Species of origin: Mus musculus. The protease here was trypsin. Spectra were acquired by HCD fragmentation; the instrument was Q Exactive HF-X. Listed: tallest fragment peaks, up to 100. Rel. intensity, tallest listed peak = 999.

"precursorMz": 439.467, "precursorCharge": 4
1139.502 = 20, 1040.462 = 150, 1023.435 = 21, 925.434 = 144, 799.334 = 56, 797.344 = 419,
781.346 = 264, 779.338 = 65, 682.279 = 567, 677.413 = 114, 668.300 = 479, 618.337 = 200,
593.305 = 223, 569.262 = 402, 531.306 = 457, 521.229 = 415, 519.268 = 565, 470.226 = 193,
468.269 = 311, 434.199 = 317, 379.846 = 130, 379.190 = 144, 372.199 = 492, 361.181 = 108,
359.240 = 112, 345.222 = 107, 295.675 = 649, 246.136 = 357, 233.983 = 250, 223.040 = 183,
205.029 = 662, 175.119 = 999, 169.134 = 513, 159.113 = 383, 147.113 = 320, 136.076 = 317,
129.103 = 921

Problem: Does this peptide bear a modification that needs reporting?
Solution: No, there is none to report.

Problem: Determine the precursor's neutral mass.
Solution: From (m/z − 1.00728) × 4 we get 1753.839 Da.

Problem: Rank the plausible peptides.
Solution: TNRFVPDKEFSGSDR
Confidence: 0.99
Other possibilities: none close

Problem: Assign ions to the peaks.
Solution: 175.119 = y1+ | 372.199 = b3+ | 379.846 = y10+++ | 434.199 = y4+ | 470.226 = PDKE internal | 519.268 = b4+ | 521.229 = y5+ | 569.262 = y10++ | 618.337 = b5+ | 668.300 = y6+ | 779.338 = y7-H2O+ | 797.344 = y7+ | 925.434 = y8+ | 1023.435 = y9-NH3+ | 1040.462 = y9+